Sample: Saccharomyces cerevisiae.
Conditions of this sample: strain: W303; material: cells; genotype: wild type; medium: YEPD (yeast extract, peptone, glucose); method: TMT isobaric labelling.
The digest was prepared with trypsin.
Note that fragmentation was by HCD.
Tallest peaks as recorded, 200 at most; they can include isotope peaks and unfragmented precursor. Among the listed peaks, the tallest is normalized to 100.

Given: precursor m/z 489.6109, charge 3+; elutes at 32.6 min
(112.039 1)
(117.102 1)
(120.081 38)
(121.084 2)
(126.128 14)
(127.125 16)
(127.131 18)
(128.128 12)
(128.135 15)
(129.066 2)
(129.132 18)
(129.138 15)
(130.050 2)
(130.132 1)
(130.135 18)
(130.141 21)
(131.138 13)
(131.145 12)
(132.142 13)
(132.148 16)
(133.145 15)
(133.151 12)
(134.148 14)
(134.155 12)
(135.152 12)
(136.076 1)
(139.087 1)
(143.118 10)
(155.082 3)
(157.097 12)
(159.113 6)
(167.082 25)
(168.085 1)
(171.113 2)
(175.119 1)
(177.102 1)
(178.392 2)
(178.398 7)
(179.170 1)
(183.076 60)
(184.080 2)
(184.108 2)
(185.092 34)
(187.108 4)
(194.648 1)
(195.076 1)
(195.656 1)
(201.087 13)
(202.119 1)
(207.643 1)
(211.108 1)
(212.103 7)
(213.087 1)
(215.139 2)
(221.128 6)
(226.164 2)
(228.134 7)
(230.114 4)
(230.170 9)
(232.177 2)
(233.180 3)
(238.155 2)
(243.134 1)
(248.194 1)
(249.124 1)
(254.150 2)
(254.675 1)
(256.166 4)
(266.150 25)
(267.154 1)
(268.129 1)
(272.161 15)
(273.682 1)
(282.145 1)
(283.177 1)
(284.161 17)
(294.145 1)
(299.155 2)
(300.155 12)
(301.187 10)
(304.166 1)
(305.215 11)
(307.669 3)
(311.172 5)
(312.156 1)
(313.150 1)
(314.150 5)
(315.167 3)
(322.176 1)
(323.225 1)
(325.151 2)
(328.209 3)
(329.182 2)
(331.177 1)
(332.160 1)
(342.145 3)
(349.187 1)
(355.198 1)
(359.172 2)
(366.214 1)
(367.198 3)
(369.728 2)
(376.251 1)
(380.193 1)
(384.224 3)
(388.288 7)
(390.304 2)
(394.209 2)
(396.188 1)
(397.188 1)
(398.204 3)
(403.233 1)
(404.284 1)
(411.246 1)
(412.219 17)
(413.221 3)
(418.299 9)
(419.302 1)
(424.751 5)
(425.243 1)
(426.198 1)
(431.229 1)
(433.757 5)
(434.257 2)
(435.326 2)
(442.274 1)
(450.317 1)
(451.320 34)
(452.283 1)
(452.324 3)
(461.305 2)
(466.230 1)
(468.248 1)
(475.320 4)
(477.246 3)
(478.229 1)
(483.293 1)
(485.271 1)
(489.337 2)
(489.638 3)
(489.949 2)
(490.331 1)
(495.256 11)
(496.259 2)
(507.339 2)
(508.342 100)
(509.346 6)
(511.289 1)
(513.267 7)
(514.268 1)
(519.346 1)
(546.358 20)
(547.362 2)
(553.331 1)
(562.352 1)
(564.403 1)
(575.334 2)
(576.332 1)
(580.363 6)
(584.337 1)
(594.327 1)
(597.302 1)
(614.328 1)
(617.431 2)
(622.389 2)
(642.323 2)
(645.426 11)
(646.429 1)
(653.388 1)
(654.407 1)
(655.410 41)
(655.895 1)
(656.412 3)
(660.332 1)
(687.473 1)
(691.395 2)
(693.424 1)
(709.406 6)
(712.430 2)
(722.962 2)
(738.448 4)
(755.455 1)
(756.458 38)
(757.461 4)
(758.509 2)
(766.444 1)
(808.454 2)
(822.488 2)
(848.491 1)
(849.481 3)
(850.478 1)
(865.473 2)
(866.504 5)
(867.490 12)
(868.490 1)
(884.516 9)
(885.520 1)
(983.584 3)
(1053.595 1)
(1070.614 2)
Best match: (+42.01)-SAVPSVQTFGK(+304.21)
Reliability: 99%
Other possibilities: none found
Modified residues: acetylation on the N-terminus and a TMTpro tag on K11
Monoisotopic mass: 1465.8101 Da
Explained intensity: 77%
Bonds covered: 9 of 10
Protein match: Small ribosomal subunit protein uS9A (RPS16A, P0CX51)
Residues: 2-12
Species: Saccharomyces cerevisiae
Neutral mass: 1465.811 Da
Order taken from the database: S1-A2
Annotation:
451.32,y1
226.16,y1^2
508.34,y2
254.68,y2^2
655.41,y3
328.21,y3^2
756.46,y4
884.52,y5
983.58,y6
1070.61,y7
584.34,y8^2
201.09,b2
300.16,b3
490.33,y2-H2O
738.45,y4-H2O
369.73,y4-H2O^2
866.50,y5-H2O
867.49,y5-NH3
433.76,y5-H2O^2
483.29,y6-H2O^2
1053.60,y7-NH3
575.33,y8-H2O^2
183.08,b2-H2O
282.15,b3-H2O
466.23,b5-H2O
272.16,a3
143.12,internal AV-CO
157.10,internal PS-CO
159.11,internal SV-CO
167.08,internal PS-H2O
171.11,internal AV
185.09,internal PS
187.11,internal SV
202.12,internal QT-CO
212.10,internal QT-H2O
221.13,internal TF-CO
228.13,internal VQ
230.11,internal QT
249.12,internal TF
266.15,internal VPS-H2O
284.16,internal VPS
311.17,internal VQT-H2O
315.17,internal SVQ
329.18,internal VQT
355.20,internal AVPS
412.22,internal PSVQ
513.27,internal PSVQT
660.33,internal PSVQTF
120.08,immonium F
305.22,cleaved tag
126.13,reporter
127.13,reporter
127.13,reporter
128.13,reporter
128.14,reporter
129.13,reporter
129.14,reporter
130.13,reporter
130.14,reporter
130.14,reporter
131.14,reporter
131.15,reporter
132.14,reporter
132.15,reporter
133.15,reporter
133.15,reporter
134.15,reporter
134.16,reporter
135.15,reporter
121.08,immonium F 13C
168.09,internal PS-H2O 13C
184.08,b2-H2O 13C
267.15,internal VPS-H2O 13C
413.22,internal PSVQ 13C
434.26,y5-H2O^2 13C
452.32,y1 13C
509.35,y2 13C
514.27,internal PSVQT 13C
656.41,y3 13C
757.46,y4 13C
868.49,y5-NH3 13C
885.52,y5 13C